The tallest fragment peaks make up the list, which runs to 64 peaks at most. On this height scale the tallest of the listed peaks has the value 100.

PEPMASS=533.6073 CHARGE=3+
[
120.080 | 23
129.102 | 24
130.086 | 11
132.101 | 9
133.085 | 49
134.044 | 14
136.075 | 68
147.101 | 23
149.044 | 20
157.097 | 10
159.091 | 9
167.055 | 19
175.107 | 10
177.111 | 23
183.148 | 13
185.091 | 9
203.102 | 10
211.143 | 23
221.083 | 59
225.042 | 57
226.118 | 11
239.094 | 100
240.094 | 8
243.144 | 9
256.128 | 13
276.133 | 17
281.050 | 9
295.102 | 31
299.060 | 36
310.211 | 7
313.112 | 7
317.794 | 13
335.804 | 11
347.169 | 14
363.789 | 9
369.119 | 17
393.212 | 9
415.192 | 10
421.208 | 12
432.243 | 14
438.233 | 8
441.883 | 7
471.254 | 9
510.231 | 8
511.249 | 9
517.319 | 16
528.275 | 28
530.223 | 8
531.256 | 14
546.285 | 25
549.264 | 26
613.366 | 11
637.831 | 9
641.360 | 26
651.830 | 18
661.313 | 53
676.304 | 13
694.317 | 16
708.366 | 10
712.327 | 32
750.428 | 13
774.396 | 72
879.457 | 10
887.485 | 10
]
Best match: TTAFQYIIDNKGID (99%)
Chemical formula: C72H111N17O24 | Theoretical neutral mass: 1597.7988 Da | Cleavages seen: 9 of 13 | Source protein: Cathepsin S (CTSS, P25774) | Residues: 186-199 | Taxon: Homo sapiens
Peaks accounted for: 120.080 (immonium F), 134.044 (y1), 136.075 (immonium Y), 175.107 (a2), 185.091 (b2-H2O), 203.102 (b2), 256.128 (b3-H2O), 347.169 (int(AFQ)), 393.212 (a4), 415.192 (int(DNKG)), 421.208 (b4), 432.243 (y4), 471.254 (int(IDNK)), 510.231 (int(AFQY)), 528.275 (y5-H2O), 531.256 (b5-H2O), 546.285 (y5), 549.264 (b5), 661.313 (y6), 694.317 (b6-H2O), 712.327 (b6), 774.396 (y7), 887.485 (y8)

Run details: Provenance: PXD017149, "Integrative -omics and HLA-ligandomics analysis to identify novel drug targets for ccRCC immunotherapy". Source organism: Homo sapiens. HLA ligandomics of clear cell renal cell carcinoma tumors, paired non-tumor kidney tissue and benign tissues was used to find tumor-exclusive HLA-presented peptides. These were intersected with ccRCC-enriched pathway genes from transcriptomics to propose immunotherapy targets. Experimental condition: material: tumor tissue; clinical group: clear cell renal cell carcinoma; extract: HLA class II peptides (Tü39 and L243 immunoprecipitation). The peptides were analyzed without enzymatic digestion. The fragmentation method was HCD, and the measurements were made on LTQ Orbitrap.